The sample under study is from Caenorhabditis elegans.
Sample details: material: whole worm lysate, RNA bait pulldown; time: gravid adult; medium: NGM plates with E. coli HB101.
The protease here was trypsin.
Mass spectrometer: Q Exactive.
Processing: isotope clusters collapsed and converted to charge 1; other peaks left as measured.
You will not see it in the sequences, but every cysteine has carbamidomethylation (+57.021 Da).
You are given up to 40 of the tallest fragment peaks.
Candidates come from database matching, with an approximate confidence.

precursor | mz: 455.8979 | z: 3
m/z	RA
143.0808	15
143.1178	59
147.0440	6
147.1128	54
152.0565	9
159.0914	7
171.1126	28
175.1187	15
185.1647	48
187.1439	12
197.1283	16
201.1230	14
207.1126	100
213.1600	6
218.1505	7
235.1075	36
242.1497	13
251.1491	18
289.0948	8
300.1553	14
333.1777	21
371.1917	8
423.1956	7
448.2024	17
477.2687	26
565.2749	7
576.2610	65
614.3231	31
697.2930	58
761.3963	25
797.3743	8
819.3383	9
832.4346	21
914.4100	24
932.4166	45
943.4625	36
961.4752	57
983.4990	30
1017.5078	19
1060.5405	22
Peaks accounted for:
143.0808	internal AA
143.1178	internal AV-CO
147.1128	y1
171.1126	internal AV
201.1230	y2-NH3
207.1126	a2
218.1505	y2
235.1075	b2
242.1497	internal AAV
300.1553	internal AVE
371.1917	internal AAVE
477.2687	y5
614.3231	y6
761.3963	y7
832.4346	y8
943.4625	y9-H2O
961.4752	y9
1060.5405	y10
Hits:
1. YAAVEAFHTGTAK [very high]
Modifications: none
Elemental formula: C62H92N16O19
Theoretical neutral mass: 1364.6725 Da
Matched intensity: 55%
Cleavages seen: 9 of 12
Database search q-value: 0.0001
Protein: Histone-lysine N-methyltransferase (met-1, A4LBC2)
Taxon: Caenorhabditis elegans
Order taken from the database: Y1-A2, T9-T11